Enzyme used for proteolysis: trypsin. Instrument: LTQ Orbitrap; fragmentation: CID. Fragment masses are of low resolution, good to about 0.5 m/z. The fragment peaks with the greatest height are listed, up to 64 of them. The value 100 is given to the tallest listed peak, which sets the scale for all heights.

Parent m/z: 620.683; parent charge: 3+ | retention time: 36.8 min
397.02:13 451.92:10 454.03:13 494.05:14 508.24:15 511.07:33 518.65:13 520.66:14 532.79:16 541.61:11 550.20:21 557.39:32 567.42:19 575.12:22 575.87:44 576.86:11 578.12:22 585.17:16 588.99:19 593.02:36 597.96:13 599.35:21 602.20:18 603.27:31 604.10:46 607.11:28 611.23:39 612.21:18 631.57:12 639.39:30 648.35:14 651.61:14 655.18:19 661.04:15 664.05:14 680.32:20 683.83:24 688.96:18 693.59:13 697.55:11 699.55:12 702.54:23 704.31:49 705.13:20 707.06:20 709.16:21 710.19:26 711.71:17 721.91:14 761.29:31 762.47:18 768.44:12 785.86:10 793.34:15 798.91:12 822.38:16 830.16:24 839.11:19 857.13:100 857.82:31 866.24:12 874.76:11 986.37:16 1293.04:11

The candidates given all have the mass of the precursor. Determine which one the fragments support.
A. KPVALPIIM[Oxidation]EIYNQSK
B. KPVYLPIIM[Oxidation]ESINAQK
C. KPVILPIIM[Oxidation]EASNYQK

KPVILPIIM[Oxidation]EASNYQK, candidate C. Number of matched b and y ions: 5 for A, 4 for B and 19 for C.

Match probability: 0.99
Peak annotations: 639.39 (y5) | 710.19 (y6) | 839.11 (y7) | 986.37 (y8) | 494.05 (y8 2+) | 550.20 (y9 2+) | 768.44 (y13 2+) | 866.24 (y15 2+) | 648.35 (b6) | 761.29 (b7) | 511.07 (b9 2+) | 575.87 (b10 2+) | 611.23 (b11 2+) | 793.34 (b14 2+) | 857.13 (b15 2+) | 655.18 (y11 2+ or b12 2+) | 711.71 (y12 2+ or b13 2+) | 762.47 (b7 isotope)